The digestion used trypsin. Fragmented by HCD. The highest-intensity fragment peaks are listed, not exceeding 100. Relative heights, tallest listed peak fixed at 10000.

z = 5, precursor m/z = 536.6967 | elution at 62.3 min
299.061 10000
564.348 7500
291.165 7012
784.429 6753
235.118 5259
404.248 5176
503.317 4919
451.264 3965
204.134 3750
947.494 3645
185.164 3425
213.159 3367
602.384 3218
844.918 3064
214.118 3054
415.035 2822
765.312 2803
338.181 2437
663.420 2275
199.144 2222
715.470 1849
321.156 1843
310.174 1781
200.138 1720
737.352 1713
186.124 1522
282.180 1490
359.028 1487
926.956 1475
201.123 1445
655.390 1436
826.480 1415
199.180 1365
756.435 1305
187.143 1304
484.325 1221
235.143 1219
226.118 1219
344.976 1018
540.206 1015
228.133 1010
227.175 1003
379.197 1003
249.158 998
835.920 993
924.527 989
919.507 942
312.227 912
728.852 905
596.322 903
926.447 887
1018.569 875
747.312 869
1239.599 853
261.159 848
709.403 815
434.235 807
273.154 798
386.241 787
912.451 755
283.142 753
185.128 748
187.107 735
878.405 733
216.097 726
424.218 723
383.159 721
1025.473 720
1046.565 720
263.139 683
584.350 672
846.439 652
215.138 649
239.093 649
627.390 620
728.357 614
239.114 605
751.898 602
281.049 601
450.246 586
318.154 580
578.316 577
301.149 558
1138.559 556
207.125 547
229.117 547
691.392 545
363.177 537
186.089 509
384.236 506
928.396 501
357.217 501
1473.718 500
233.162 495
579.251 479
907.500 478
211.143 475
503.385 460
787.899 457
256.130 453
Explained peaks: 204.134 (y2 +GK); 291.165 (y3 +S); 404.248 (y4 +L); 503.317 (y5 +V); 602.384 (y6 +V); 715.470 (y7 +L); 450.246 (b4); 924.527 (b8); 844.918 (b15++); 926.447 (b16++ +Y); 186.124 (y2-H2O); 187.107 (y2-NH3); 273.154 (y3-H2O); 386.241 (y4-H2O); 907.500 (b8-NH3); 835.920 (b15-H2O++); 312.227 (internal LVV); 363.177 (internal PQH); 579.251 (internal PQHTD); 596.322 (internal PHTIF); 709.403 (internal PHTIFL); 926.956 (b16++ 13C)
Hits: {"SKPHTIFLPQHTDADYILVVLSGK": 0.90}
Formula: C124H195N31O35
Error: +1.5 ppm
Explained intensity: 27%
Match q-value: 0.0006
Precursor neutral mass: 2678.447 Da
Stretches of unproven order: S1-H4, T5-L8, P9-D15, G23-K24